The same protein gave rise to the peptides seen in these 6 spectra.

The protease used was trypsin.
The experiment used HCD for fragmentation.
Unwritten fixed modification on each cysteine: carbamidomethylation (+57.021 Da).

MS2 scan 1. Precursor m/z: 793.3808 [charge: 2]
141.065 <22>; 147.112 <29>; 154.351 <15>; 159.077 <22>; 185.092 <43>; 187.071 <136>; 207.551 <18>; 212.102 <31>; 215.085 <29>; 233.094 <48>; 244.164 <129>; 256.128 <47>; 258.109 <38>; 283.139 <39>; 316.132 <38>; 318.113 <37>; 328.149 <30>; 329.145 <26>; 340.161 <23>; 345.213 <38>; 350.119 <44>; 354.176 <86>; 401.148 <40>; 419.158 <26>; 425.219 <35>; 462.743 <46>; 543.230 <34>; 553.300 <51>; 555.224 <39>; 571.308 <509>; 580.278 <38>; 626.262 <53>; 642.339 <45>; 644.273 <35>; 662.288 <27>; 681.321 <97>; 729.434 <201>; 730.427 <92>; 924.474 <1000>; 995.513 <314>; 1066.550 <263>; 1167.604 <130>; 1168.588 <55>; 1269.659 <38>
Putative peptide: GEMTTAAPNAAPETPK
ID confidence: almost certain, 99%
What each peak is:
m/z 924.474: y9
m/z 571.308: y5
m/z 995.513: y10
m/z 1066.550: y11
m/z 187.071: b2
m/z 1167.604: y12
m/z 244.164: y2
m/z 354.176: int(AAPN)
m/z 553.300: y5-H2O
m/z 233.094: int(MT)
m/z 462.743: y9 2+
m/z 642.339: y6
m/z 401.148: b4-H2O
m/z 283.139: int(APN)
m/z 345.213: y3
m/z 318.113: b3
m/z 644.273: b7-H2O
m/z 212.102: int(PN)
m/z 328.149: int(PET)
m/z 215.085: int(MT-H2O)
m/z 147.112: y1
m/z 662.288: b7
m/z 419.158: b4
m/z 159.077: a2

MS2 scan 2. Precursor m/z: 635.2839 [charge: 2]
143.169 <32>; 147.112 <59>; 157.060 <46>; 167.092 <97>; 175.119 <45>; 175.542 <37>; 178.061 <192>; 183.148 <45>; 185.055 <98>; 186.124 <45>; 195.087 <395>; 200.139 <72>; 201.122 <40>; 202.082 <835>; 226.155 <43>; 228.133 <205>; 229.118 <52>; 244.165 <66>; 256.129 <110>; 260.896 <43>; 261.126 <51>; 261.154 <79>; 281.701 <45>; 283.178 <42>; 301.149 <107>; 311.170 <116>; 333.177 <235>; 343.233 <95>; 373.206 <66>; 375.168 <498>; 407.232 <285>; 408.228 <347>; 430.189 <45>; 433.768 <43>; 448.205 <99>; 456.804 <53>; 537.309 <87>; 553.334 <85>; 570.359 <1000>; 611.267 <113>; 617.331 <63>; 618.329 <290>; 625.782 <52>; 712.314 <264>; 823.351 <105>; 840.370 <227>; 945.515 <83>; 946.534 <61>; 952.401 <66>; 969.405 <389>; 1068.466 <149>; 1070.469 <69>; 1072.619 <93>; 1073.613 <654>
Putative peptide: SNVEQTYDGEK
ID confidence: almost certain, 99%
What each peak is:
m/z 202.082: b2
m/z 969.405: y8
m/z 712.314: y6
m/z 333.177: y3
m/z 840.370: y7
m/z 1068.466: y9
m/z 611.267: y5
m/z 301.149: b3
m/z 823.351: y7-NH3
m/z 448.205: y4
m/z 185.055: b2-NH3
m/z 952.401: y8-NH3
m/z 147.112: y1
m/z 430.189: b4

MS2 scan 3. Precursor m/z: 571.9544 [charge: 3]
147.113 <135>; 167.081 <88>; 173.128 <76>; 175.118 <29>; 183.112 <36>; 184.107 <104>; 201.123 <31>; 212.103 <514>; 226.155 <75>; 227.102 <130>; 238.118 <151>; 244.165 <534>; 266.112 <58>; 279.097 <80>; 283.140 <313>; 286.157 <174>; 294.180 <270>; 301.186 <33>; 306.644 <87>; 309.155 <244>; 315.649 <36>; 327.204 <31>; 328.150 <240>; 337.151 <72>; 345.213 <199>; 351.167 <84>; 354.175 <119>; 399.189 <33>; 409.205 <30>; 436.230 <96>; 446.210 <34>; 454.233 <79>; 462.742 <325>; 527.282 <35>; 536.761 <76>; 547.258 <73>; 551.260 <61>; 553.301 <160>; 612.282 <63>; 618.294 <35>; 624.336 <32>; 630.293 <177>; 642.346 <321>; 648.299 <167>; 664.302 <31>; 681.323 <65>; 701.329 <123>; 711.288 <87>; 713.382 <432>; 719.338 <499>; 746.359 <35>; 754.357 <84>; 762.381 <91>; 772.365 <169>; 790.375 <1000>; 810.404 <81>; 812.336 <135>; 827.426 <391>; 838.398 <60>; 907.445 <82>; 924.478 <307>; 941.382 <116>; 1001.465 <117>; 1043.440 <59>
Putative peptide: KGEMTTAAPNAAPETPK
ID confidence: almost certain, 99%
What each peak is:
m/z 790.375: b8
m/z 244.165: y2
m/z 212.103: int(PN)
m/z 719.338: b7
m/z 713.382: y7
m/z 827.426: y8
m/z 462.742: y9 2+
m/z 642.346: y6
m/z 283.140: int(APN)
m/z 924.478: y9
m/z 328.150: int(PET)
m/z 345.213: y3
m/z 630.293: b6-H2O
m/z 286.157: y5 2+
m/z 772.365: b8-H2O
m/z 648.299: b6
m/z 553.301: y5-H2O
m/z 147.113: y1
m/z 227.102: int(PE)
m/z 701.329: b7-H2O
m/z 354.175: int(AAPN)
m/z 1001.465: b10
m/z 184.107: int(PN-CO)
m/z 762.381: a8
m/z 351.167: b7-H2O 2+
m/z 907.445: y9-NH3
m/z 810.404: y8-NH3
m/z 454.233: y9-NH3 2+
m/z 536.761: b11 2+
m/z 226.155: y2-H2O
m/z 547.258: b5
m/z 315.649: b6-H2O 2+
m/z 446.210: b4
m/z 399.189: int(APET)
m/z 624.336: y6-H2O
m/z 327.204: y3-H2O

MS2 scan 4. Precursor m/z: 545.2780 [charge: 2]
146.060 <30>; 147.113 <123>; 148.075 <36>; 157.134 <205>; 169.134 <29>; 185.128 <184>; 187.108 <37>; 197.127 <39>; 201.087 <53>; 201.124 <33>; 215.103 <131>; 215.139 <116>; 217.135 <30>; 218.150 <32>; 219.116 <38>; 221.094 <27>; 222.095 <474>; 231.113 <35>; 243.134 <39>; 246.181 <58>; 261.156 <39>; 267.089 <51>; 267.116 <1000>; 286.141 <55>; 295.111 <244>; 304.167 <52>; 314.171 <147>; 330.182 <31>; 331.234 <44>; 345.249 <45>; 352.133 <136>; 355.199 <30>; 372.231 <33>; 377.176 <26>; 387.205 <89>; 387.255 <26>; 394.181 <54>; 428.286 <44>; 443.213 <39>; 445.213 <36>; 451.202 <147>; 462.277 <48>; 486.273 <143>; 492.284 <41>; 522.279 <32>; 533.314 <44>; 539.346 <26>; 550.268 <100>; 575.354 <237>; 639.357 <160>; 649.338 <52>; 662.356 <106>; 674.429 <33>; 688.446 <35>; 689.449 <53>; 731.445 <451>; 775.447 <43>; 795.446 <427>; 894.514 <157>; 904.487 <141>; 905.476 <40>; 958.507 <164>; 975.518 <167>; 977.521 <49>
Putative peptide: MYGVFM(+15.99)VVK
ID confidence: almost certain, 99%
What each peak is:
m/z 267.116: a2
m/z 731.445: y7-CH4SO
m/z 795.446: y7
m/z 295.111: b2
m/z 575.354: y5-CH4SO
m/z 958.507: y8
m/z 639.357: y5
m/z 894.514: y8-CH4SO
m/z 451.202: b4
m/z 352.133: b3
m/z 147.113: y1
m/z 246.181: y2
m/z 394.181: int(VFM(+15.99))
m/z 304.167: int(GVF)
m/z 345.249: y3
m/z 428.286: y4-CH4SO
m/z 492.284: y4

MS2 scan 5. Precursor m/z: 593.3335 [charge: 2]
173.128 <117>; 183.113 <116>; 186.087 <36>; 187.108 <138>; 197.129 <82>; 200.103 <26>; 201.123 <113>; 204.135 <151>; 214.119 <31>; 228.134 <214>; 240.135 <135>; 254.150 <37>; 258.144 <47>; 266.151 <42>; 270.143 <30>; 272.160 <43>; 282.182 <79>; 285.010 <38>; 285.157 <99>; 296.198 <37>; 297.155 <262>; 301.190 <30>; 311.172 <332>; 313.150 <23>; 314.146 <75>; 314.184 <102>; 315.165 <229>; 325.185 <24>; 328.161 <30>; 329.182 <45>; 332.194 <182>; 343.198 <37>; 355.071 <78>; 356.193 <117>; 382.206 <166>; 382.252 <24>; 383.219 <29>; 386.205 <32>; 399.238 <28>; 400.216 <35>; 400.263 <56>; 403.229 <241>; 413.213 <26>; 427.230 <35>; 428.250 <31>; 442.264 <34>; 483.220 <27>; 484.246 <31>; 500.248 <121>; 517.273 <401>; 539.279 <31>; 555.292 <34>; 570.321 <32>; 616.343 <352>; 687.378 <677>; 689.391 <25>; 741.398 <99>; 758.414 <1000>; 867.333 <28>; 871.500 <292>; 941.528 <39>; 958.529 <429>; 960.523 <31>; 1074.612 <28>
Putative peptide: GAVSLAAVNAQGK
ID confidence: almost certain, 99%
What each peak is:
m/z 758.414: y8
m/z 687.378: y7
m/z 958.529: y10
m/z 517.273: y5
m/z 616.343: y6
m/z 871.500: y9
m/z 297.155: b4-H2O
m/z 403.229: y4
m/z 315.165: b4
m/z 228.134: b3
m/z 332.194: y3
m/z 204.135: y2
m/z 187.108: y2-NH3
m/z 240.135: int(AVS-H2O)
m/z 500.248: y5-NH3
m/z 356.193: int(AAVN)
m/z 173.128: int(SL-CO)
m/z 183.113: int(SL-H2O)
m/z 201.123: int(SL)
m/z 314.184: y3-H2O
m/z 285.157: int(AVN)
m/z 314.146: int(NAQ)
m/z 258.144: int(AVS)
m/z 272.160: int(SLA)
m/z 254.150: int(SLA-H2O)
m/z 343.198: int(SLAA)
m/z 186.087: int(NA)
m/z 386.205: y4-NH3
m/z 570.321: b7
m/z 428.250: b5
m/z 214.119: int(VN)
m/z 200.103: int(AQ)
m/z 413.213: int(VNAQ)

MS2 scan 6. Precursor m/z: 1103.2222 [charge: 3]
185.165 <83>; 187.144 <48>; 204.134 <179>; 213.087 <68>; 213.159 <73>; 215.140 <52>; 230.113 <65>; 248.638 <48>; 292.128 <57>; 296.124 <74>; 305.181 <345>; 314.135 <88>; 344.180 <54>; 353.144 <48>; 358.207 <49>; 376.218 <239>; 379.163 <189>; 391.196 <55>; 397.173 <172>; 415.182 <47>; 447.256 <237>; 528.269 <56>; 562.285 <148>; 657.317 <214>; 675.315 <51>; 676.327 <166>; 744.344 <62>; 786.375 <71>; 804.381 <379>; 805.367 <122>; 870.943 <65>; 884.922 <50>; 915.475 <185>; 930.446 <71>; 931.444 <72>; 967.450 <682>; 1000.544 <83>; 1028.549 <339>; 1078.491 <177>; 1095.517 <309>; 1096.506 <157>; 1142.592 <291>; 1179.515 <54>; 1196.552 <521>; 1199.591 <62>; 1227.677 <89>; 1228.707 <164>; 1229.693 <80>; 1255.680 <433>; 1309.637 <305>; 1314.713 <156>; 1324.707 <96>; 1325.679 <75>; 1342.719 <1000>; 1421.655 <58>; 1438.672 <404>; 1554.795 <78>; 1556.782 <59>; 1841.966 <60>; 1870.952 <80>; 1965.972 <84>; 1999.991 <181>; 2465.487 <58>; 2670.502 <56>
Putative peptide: IVMSDRNVLNLSPDTTIEITQYQNDAATGK
ID confidence: almost certain, 99%
What each peak is:
m/z 1342.719: b12
m/z 967.450: y9
m/z 1196.552: y11
m/z 1255.680: b11
m/z 1438.672: y13
m/z 804.381: y8
m/z 305.181: y3
m/z 1028.549: b9
m/z 1095.517: y10
m/z 1309.637: y12
m/z 1142.592: b10
m/z 376.218: y4
m/z 447.256: y5
m/z 915.475: b8
m/z 204.134: y2
m/z 1078.491: y10-NH3
m/z 676.327: y7
m/z 1314.713: a12
m/z 562.285: y6
m/z 1324.707: b12-H2O
m/z 314.135: int(PDT)
m/z 185.165: a2
m/z 1554.795: b14
m/z 1325.679: b12-NH3
m/z 296.124: int(PDT-H2O)
m/z 213.159: b2
m/z 786.375: y8-H2O
m/z 213.087: int(PD)
m/z 230.113: int(TQ)
m/z 1421.655: y13-NH3
m/z 292.128: int(QY)
m/z 528.269: int(PDTTI)
m/z 344.180: int(TIE)
m/z 1179.515: y11-NH3
m/z 215.140: int(TI)
m/z 358.207: y4-H2O
m/z 187.144: int(TI-CO)
m/z 415.182: int(PDTT)

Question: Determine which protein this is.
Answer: FecR protein domain-containing protein (B9G79_06095, A0A1Z3N6U7, Bdellovibrio bacteriovorus).

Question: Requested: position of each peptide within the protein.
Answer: MYGVFMVVK (22-30), IVMSDRNVLNLSPDTTIEITQYQNDAATGK (66-95), SNVEQTYDGEK (109-119), GAVSLAAVNAQGK (156-168), KGEMTTAAPNAAPETPK (178-194), GEMTTAAPNAAPETPK (179-194).

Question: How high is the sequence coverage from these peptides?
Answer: The coverage comes to 80 of 305 residues, or 26%.